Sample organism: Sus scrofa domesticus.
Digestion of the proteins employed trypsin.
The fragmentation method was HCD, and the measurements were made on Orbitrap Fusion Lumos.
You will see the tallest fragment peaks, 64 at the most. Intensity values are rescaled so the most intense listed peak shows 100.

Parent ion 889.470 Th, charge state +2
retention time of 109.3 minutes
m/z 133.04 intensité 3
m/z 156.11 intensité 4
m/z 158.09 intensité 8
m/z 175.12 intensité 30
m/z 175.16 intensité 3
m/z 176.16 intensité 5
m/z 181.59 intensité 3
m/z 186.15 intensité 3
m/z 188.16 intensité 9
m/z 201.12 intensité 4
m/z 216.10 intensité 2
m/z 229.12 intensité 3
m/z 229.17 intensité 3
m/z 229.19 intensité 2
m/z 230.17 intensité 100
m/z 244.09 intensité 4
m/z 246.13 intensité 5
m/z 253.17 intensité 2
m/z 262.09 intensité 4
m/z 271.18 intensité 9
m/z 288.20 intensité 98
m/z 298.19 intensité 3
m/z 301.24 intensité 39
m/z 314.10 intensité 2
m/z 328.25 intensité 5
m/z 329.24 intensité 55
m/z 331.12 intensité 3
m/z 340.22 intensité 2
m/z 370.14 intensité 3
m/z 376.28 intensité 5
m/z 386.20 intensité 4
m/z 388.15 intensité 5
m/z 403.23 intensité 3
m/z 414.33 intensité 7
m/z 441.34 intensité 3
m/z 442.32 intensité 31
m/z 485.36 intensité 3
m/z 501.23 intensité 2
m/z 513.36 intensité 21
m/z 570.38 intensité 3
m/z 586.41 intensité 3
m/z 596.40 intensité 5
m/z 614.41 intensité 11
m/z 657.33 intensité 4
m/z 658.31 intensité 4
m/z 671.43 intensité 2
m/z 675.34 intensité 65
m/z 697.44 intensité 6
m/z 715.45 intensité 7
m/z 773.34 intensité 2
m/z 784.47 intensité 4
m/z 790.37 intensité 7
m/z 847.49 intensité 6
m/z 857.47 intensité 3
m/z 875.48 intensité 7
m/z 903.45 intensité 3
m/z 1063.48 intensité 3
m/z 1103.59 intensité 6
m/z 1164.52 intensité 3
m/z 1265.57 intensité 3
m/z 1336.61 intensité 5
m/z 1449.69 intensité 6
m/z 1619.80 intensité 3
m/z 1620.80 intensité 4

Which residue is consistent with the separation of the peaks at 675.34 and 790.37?
The two peaks differ by 115.03; this matches aspartate (D), residue mass 115.03.

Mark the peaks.
175.12	y1 +R
288.20	y2 +L
403.23	y3 +D
675.34	y6 +GSQ
790.37	y7 +D
903.45	y8 +L
1063.48	y9 +C[Carbamidomethyl]
1164.52	y10 +T
1265.57	y11 +T
1336.61	y12 +A
1449.69	y13 +I
329.24	b1 +[TMT6plex]-V
442.32	b2 +I
513.36	b3 +A
614.41	b4 +T
715.45	b5 +T
875.48	b6 +C[Carbamidomethyl]
1103.59	b8 +LD
158.09	y1-NH3
271.18	y2-NH3
386.20	y3-NH3
657.33	y6-H2O
658.31	y6-NH3
773.34	y7-NH3
596.40	b4-H2O
697.44	b5-H2O
857.47	b6-H2O
301.24	a1
414.33	a2
485.36	a3
586.41	a4
847.49	a6
201.12	int(LD-CO)
216.10	int(SQ)
229.12	int(LD)
244.09	int(QD)
262.09	int(TC[Carbamidomethyl])
331.12	int(SQD)
388.15	int(DGSQ)
133.04	imm(C(cam))
230.17	whole tag

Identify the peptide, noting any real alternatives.
* [TMT6plex]-VIATTC[Carbamidomethyl]LDGSQDLR | 99%